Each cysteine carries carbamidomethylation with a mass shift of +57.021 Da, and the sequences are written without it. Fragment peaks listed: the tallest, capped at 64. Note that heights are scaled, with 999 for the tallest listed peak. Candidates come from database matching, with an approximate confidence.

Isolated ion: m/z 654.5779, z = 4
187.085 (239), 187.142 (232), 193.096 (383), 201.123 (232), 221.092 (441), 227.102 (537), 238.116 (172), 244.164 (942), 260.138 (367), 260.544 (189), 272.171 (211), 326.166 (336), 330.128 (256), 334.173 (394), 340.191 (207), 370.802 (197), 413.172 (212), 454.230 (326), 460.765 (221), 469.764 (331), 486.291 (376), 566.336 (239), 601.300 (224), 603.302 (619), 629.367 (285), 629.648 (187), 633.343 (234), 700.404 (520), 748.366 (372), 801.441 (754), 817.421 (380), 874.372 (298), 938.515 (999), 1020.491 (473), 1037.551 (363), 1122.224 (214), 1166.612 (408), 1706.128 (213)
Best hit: PEVQFSWFVDDVEVHTAQTKPR 99%
Molecular formula: C119H175N31O36
Theoretical neutral mass: 2614.2816 Da
Mass error: +0.3 ppm
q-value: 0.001
Peak labels: 272.171 -> y_2 +PR | 629.367 -> y_5 +QTK | 700.404 -> y_6 +A | 801.441 -> y_7 +T | 938.515 -> y_8 +H | 469.764 -> y_8++ | 1166.612 -> y_10 +EV | 633.343 -> y_11++ +V | 748.366 -> y_13++ +DD | 227.102 -> b_2 +PE | 326.166 -> b_3 +V | 454.230 -> b_4 +Q | 601.300 -> b_5 +F | 460.765 -> y_8-H2O++ | 330.128 -> int VDD

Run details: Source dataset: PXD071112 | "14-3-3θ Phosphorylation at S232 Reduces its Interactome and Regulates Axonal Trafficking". Taxonomy: Mus musculus. Conditions of this sample: material: cerebral cortex; genotype: 14-3-3θ S232A knock-in; sex: male; time: 3 months of age; extract: anti-14-3-3θ immunoprecipitation. Digested with trypsin. Precursors were fragmented using HCD; instrument: LTQ Orbitrap Velos.